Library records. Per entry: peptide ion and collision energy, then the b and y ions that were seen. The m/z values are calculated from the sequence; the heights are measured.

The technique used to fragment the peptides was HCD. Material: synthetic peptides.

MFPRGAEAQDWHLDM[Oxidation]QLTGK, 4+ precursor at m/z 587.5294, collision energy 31
147.113 6 y1
204.134 10 y2
279.116 12 b2
305.182 9 y3
418.266 2 y4
529.769 7 y9++
552.251 2 b10++
552.253 2 b14+++
622.808 17 y10++
680.322 6 y11++
690.334 100 y18+++
693.360 4 y6
715.328 1 b18+++
734.335 2 b19+++
739.357 33 y19+++
779.870 1 y13++
789.371 3 b7
808.387 6 y7
908.420 2 y16++
921.471 7 y8
1058.530 3 y9

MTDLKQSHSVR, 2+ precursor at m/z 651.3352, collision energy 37
175.119 44 y1
233.095 16 b2
274.187 5 y2
348.122 63 b3
361.219 18 y3
421.236 22 y7++
461.206 4 b4
477.778 24 y8++
498.278 20 y4
535.291 9 y9++
585.310 67 y5
585.815 10 y10++
713.369 100 y6
717.360 11 b6
841.464 65 y7
954.548 19 y8
1069.575 28 y9
1170.623 11 y10

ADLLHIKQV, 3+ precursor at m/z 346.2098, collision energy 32
118.086 52 y1
187.071 39 b2
246.145 54 y2
300.155 7 b3
312.695 72 y5++
369.237 33 y6++
374.240 100 y3
483.293 4 y8++
487.324 31 y4
624.383 50 y5
737.467 14 y6

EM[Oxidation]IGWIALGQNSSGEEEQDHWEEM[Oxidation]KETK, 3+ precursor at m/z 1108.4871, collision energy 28
248.160 18 y2
277.085 100 b2
377.203 9 y3
390.169 25 b3
447.191 23 b4
505.298 13 y4
617.282 9 y9++
633.270 41 b5
652.333 18 y5
746.354 12 b6
817.391 16 b7
910.419 23 y7
1004.415 9 y16++
1096.498 29 y8
1104.953 19 y18++
1197.493 47 y20++
1233.557 28 y9
1254.035 19 y21++
1289.554 44 y22++
1346.096 16 y23++
1348.584 13 y10

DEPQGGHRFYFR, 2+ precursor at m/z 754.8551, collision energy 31
175.119 17 y1
245.077 3 b2
322.187 2 y2
342.130 1 b3
463.243 2 y6++
485.251 2 y3
491.754 1 y7++
520.265 2 y8++
527.210 1 b5
584.294 1 y9++
594.265 1 b10++
632.319 6 y4
632.820 89 y10++
667.799 1 b11++
697.342 100 y11++
721.290 1 b7
788.420 1 y5
877.391 2 b8
982.501 1 y7
1039.522 1 y8
1187.523 1 b10
1264.633 1 y10
1334.591 3 b11

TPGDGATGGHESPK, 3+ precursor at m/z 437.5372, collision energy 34
147.113 59 y1
199.108 46 b2
244.166 68 y2
356.175 30 y7++
406.698 77 y8++
442.217 41 y9++
470.728 63 y10++
528.241 70 y11++
556.752 91 y12++
597.299 38 y5
654.321 40 y6
711.342 100 y7
812.390 85 y8

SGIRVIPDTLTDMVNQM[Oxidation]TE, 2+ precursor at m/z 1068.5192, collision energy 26
249.108 4 y2
396.144 24 y3
414.246 3 b4
513.314 8 b5
524.202 11 y4
626.398 100 b6
634.846 8 b12++
638.245 28 y5
700.366 4 b13++
723.451 2 b7
737.313 7 y6
749.900 4 b14++
806.922 3 b15++
838.478 12 b8
868.354 5 y7
870.951 13 b16++
939.526 6 b9
944.469 18 b17++
983.381 2 y8
994.993 4 b18++
1052.610 16 b10
1084.429 5 y9
1153.658 10 b11
1197.513 2 y10
1268.684 18 b12
1298.560 1 y11
1399.725 14 b13
1498.793 41 b14
1510.640 20 y13
1612.836 16 b15
1740.895 11 b16

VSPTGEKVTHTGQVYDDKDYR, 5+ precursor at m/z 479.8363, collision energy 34
175.119 47 y1
187.108 19 b2
291.156 13 y4++
338.182 100 y2
346.186 1 b10+++
348.669 34 y5++
406.183 8 y6++
442.230 3 b5
450.245 2 b9++
453.209 34 y3
487.714 9 y7++
537.249 4 y8++
569.299 12 b11++
581.304 20 y4
608.967 2 y15+++
629.789 4 y10++
661.839 3 b13++
670.989 4 y17+++
680.312 6 y11++
696.331 15 y5
699.367 6 b7
704.671 11 y18+++
748.842 5 y12++
799.366 5 y13++
811.358 23 y6
848.900 3 y14++
974.421 20 y7
1073.490 7 y8
1258.570 4 y10
1359.618 2 y11

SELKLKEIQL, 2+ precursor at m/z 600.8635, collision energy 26
132.102 8 y1
217.082 82 b2
260.160 37 y2
330.166 22 b3
373.245 8 y3
436.284 8 y7++
458.261 9 b4
471.287 8 b8++
492.826 79 y8++
502.287 5 y4
535.316 100 b9++
571.345 24 b5
630.382 25 y5
699.440 14 b6
743.466 55 y6
828.483 28 b7
871.561 48 y7
941.567 70 b8
984.645 25 y8
1069.625 8 b9

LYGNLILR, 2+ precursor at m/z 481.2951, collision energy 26
175.119 7 y1
257.689 1 y4++
277.155 42 b2
288.203 10 y2
314.711 1 y5++
334.176 6 b3
343.221 1 y6++
401.287 15 y3
424.753 11 y7++
448.219 3 b4
514.371 7 y4
561.303 2 b5
628.414 6 y5
674.387 1 b6
685.436 100 y6
787.471 1 b7
848.499 28 y7

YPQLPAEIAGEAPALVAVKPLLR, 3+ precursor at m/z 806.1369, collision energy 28
175.119 2 y1
288.203 1 y2
389.182 1 b3
398.774 3 y7++
448.308 2 y8++
498.340 9 y4
502.266 6 b4
504.850 1 y9++
588.895 9 y11++
624.414 4 y12++
626.435 5 y5
670.356 1 b6
688.935 2 y13++
717.446 15 y14++
725.503 4 y6
752.964 18 y15++
799.398 1 b7
809.506 9 y16++
895.609 4 y8
909.546 4 y18++
912.483 1 b8
958.072 100 y19++
1008.693 1 y9
1176.783 10 y11
1247.820 3 y12
1433.884 2 y14
1504.921 2 y15

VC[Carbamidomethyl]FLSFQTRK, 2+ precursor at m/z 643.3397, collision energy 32
147.113 22 y1
260.106 81 b2
407.175 34 b3
440.256 3 y7++
513.790 16 y8++
532.320 16 y4
593.805 51 y9++
679.389 27 y5
766.421 88 y6
879.505 57 y7
1026.573 100 y8
1186.604 6 y9